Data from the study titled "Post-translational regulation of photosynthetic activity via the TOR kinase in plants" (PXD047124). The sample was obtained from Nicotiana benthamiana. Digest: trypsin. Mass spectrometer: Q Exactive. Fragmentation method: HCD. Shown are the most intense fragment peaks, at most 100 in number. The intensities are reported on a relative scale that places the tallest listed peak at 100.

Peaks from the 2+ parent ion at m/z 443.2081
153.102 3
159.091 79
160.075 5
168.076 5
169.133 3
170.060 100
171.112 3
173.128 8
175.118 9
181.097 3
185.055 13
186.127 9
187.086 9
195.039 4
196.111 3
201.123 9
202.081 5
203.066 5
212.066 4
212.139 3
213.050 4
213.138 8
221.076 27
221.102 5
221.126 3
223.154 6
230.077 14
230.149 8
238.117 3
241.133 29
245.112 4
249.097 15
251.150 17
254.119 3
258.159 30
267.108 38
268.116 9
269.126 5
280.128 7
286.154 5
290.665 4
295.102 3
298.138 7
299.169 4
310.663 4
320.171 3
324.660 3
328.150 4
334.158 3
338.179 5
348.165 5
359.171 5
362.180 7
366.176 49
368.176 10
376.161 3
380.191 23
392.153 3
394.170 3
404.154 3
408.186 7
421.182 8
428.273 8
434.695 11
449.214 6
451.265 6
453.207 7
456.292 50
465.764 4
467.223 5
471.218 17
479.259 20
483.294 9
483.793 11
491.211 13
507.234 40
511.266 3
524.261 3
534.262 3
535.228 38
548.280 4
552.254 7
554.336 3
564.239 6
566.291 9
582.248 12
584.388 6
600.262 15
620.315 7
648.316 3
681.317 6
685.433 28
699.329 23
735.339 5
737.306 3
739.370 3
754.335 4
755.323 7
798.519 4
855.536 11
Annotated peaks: y2 = 221.08, y3 = 334.16, y4 = 471.22, y5 = 600.26, y6 = 699.33, b2 = 286.15, b4 = 552.25, y2-H2O = 203.07, y4-H2O = 453.21, y5-H2O = 582.25, y6-H2O = 681.32, a2 = 258.16, a4 = 524.26, prec-NH3++ = 434.70, internal HLS-H2O = 320.17, internal HLS = 338.18, internal VEH-H2O = 348.17, internal EHL-H2O = 362.18, internal VEH = 366.18, internal EHL = 380.19, internal EHLS = 467.22, internal VEHL = 479.26, immonium W = 159.09
Possible identities:
1. WVEHLSD: 90%
Molecular formula: C40H56N10O13; Calculated monoisotopic mass: 884.4028 Da; Neutral mass: 884.402 Da; Termini: one end was not made by the enzyme; Order not shown by the fragments: S6-D7